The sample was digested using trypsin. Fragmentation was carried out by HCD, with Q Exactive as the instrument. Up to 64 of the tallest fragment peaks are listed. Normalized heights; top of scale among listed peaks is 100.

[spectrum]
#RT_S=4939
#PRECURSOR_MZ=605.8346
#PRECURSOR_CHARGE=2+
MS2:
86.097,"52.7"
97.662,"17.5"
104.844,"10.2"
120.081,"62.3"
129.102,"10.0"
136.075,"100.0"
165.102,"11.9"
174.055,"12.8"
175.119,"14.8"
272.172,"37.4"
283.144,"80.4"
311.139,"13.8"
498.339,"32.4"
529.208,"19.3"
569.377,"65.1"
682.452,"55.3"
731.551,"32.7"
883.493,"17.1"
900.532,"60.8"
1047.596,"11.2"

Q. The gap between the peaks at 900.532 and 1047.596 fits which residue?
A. Between the peaks lies a gap of 147.064, matching phenylalanine (F), for which the residue mass is 147.068.

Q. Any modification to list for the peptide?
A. Yes. Modification(s): dioxidation on W3.

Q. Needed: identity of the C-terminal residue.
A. Arginine, symbol R.

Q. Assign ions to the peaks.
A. 175.119 [y1+] | 272.172 [y2+] | 498.339 [y4+] | 569.377 [y5+] | 900.532 [y7+] | 1047.596 [y8+] | 311.139 [b2+] | 529.208 [b3+] | 883.493 [y7-NH3+] | 283.144 [a2+] | 86.097 [immonium L/I] | 120.081 [immonium F] | 136.075 [immonium Y]

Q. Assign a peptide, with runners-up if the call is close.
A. YFW(diox)LALLPR
Chance of being right: 0.90

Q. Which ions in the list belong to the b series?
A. b2 and b3.

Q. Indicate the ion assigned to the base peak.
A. m/z 136.075: immonium Y, the immonium ion of tyrosine.

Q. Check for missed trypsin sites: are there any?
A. No site was missed.